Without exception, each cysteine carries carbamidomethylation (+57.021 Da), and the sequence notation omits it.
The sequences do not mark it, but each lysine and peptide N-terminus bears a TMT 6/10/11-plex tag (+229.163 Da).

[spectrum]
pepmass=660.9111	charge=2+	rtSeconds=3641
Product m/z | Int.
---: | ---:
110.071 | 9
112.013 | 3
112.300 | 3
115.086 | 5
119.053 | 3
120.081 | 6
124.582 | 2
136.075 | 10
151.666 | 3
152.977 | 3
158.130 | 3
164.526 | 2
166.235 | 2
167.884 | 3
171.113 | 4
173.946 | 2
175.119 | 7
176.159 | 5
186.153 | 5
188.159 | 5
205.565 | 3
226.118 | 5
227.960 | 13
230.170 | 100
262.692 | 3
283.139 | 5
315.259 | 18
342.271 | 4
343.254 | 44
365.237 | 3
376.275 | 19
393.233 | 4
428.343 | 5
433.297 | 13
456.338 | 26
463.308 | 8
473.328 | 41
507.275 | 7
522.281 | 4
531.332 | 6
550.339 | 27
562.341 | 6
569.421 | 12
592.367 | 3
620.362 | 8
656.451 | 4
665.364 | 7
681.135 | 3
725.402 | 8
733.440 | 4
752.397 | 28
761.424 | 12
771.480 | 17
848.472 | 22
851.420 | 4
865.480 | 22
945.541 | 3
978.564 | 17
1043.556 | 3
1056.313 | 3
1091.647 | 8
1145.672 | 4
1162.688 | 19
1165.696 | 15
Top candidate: LLISDSSK
Certainty: high, 99%
Alternatives: nothing close
Mods: only the fixed ones | Calculated mass: 1319.8066 Da | Error: +0.8 ppm | Share of listed intensity explained: 53% | Bond coverage: 7 of 7 | Protein match: Eukaryotic translation initiation factor 4G1, isoform B (eIF4G1, A8DZ29) | Species: Drosophila melanogaster
Matched peaks:
* 230.170 = tag ion
* 315.259 = a(1)
* 343.254 = b(1)
* 376.275 = y(1)
* 428.343 = a(2)
* 456.338 = b(2)
* 463.308 = y(2)
* 550.339 = y(3)
* 569.421 = b(3)
* 656.451 = b(4)
* 665.364 = y(4)
* 752.397 = y(5)
* 771.480 = b(5)
* 865.480 = y(6)
* 945.541 = b(7)
* 978.564 = y(7)

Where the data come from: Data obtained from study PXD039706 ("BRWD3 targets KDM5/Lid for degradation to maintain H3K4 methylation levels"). Material from Drosophila melanogaster was analysed. Sample conditions: material: embryos; time: 18-24 h after egg laying; extract: anti-HA immunoprecipitation; mixed conditions: BRWD3-HA IP and Oregon-R control IP, 3 replicates each. Digestion protease: trypsin. Mass spectrometer Orbitrap Fusion, fragmentation HCD.